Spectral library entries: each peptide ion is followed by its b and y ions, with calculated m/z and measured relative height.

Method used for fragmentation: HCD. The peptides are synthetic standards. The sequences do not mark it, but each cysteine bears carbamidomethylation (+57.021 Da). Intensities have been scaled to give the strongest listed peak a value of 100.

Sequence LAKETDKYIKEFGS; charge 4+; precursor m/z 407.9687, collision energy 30
  106.05,100 (y1)
  163.07,22 (y2)
  185.13,23 (b2)
  310.14,5 (y3)
  313.22,5 (b3)
  393.72,3 (b7^2)
  422.22,2 (y7^2)
  439.18,4 (y4)
  442.27,10 (b4)
  475.25,12 (b8^2)
  482.25,5 (y12^3)
  486.26,5 (y8^2)
  505.93,22 (y13^3)
  508.61,4 (b13^3)
  531.80,3 (b9^2)
  543.31,3 (b5)
  543.78,3 (y9^2)
  567.28,33 (y5)
  594.30,6 (y10^2)
  658.34,10 (b6)
  658.82,17 (y11^2)
  660.36,4 (b11^2)
  680.36,21 (y6)
  722.87,3 (y12^2)
  786.44,6 (b7)
  843.42,10 (y7)
  949.50,8 (b8)
  971.52,3 (y8)
  1062.58,3 (b9)

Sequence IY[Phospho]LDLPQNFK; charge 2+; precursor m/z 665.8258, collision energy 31
  147.11,6 (y1)
  294.18,6 (y2)
  357.12,100 (b2)
  408.22,14 (y3)
  470.21,15 (b3)
  536.28,3 (y4)
  585.23,46 (b4)
  633.34,91 (y5)
  698.32,10 (b5)
  746.42,31 (y6)
  861.45,29 (y7)
  923.43,1 (b7)
  974.53,49 (y8)
  1217.56,24 (y9)

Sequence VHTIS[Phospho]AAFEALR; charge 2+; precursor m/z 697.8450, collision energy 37
  175.12,30 (y1)
  237.13,100 (b2)
  288.20,4 (y2)
  338.18,23 (b3)
  359.24,14 (y3)
  488.28,5 (y4)
  635.35,12 (y5)
  648.31,3 (y11^2)
  706.39,12 (y6)
  777.43,16 (y7)
  944.42,5 (y8)

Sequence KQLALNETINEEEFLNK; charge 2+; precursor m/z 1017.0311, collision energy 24
  147.11,15 (y1)
  257.16,15 (b2)
  261.16,100 (y2)
  370.24,42 (b3)
  374.24,54 (y3)
  441.28,50 (b4)
  521.31,73 (y4)
  554.37,81 (b5)
  563.32,4 (b10^2)
  627.84,8 (b11^2)
  650.35,35 (y5)
  668.41,19 (b6)
  756.88,38 (b13^2)
  779.39,31 (y6)
  797.45,50 (b7)
  830.41,23 (b14^2)
  886.96,19 (b15^2)
  888.95,4 (y15^2)
  898.50,23 (b8)
  908.44,19 (y7)
  943.98,50 (b16^2)
  952.98,73 (y16^2)
  1011.58,65 (b9)
  1022.48,81 (y8)
  1125.63,12 (b10)
  1135.56,19 (y9)
  1236.61,69 (y10)
  1254.67,19 (b11)
  1365.65,35 (y11)
  1383.71,23 (b12)
  1479.70,88 (y12)
  1512.75,38 (b13)
  1592.78,50 (y13)
  1659.82,31 (b14)
  1663.82,46 (y14)
  1772.91,42 (b15)
  1776.90,46 (y15)
  1886.95,8 (b16)
  1904.96,12 (y16)

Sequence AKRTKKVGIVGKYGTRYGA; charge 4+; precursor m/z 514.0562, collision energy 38
  147.08,6 (y2)
  200.14,5 (b2)
  293.20,4 (b5^2)
  310.14,2 (y3)
  356.24,6 (b3)
  357.24,27 (b6^2)
  406.78,22 (b7^2)
  435.29,12 (b8^2)
  458.24,6 (y8^2)
  466.24,4 (y4)
  477.30,5 (b13^3)
  486.75,11 (y9^2)
  491.83,28 (b9^2)
  536.28,11 (y10^2)
  541.36,21 (b10^2)
  567.29,13 (y5)
  569.87,16 (b11^2)
  585.38,28 (b5)
  592.82,3 (y11^2)
  621.34,25 (y12^2)
  624.31,100 (y6)
  655.39,3 (b18^3)
  670.87,12 (y13^2)
  713.48,15 (b6)
  734.92,3 (y14^2)
  787.37,72 (y7)
  812.55,3 (b7)
  869.57,3 (b8)
  915.47,6 (y8)
  972.49,26 (y9)
  1071.56,6 (y10)

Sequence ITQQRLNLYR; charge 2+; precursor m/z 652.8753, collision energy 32
  175.12,100 (y1)
  565.31,14 (y4)
  596.33,29 (y9^2)
  678.39,29 (y5)
  854.48,29 (b7)
  967.57,29 (b8)
  1130.63,43 (b9)

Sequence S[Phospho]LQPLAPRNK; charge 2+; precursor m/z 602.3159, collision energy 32
  147.11,2 (y1)
  281.09,3 (b2)
  398.25,14 (y7^2)
  409.15,6 (b3)
  417.26,1 (y3)
  514.31,13 (y4)
  585.35,10 (y5)
  698.43,5 (y6)
  795.48,100 (y7)
  923.54,2 (y8)

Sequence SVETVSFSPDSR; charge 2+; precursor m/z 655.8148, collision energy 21
  187.11,21 (b2)
  262.15,6 (y2)
  316.15,10 (b3)
  417.20,18 (b4)
  474.23,16 (y4)
  516.27,16 (b5)
  561.26,35 (y5)
  562.76,14 (y10^2)
  603.30,9 (b6)
  708.33,26 (y6)
  795.36,100 (y7)
  894.43,21 (y8)
  995.48,18 (y9)
  1124.52,18 (y10)